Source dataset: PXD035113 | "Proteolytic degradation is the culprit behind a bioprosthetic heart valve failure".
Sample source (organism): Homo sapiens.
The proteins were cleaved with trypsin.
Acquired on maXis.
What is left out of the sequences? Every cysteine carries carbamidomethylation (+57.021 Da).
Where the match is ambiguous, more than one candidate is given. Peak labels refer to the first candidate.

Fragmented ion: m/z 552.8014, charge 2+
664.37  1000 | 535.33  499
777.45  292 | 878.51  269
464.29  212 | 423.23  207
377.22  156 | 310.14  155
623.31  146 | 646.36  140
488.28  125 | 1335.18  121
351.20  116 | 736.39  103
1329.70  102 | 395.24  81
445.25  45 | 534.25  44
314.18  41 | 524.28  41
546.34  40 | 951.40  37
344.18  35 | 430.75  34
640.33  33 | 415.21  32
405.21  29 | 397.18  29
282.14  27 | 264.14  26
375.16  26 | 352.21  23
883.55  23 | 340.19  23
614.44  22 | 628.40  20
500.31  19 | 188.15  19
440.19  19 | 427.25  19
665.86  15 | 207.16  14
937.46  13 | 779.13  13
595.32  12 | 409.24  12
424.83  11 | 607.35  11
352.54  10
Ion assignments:
664.37 y6
535.33 y5
777.45 y7
878.51 y8
464.29 y4
423.23 b4-H2O
310.14 b3-H2O
623.31 b6-H2O
646.36 y6-H2O
488.28 y9²⁺
351.20 y3
736.39 b7-H2O
344.18 TLE internal
430.75 y8-H2O²⁺
427.25 LEAL internal
Interpretation: EPTLEALFGK, high
Modifications: none; Precursor mass error: +1.8 ppm; Share of listed intensity explained: 74%; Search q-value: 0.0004; From protein: Apolipoprotein B-100 (APOB, P04114); Residues: 698-707; Protein's organism: Homo sapiens; Observed mass: 1103.588 Da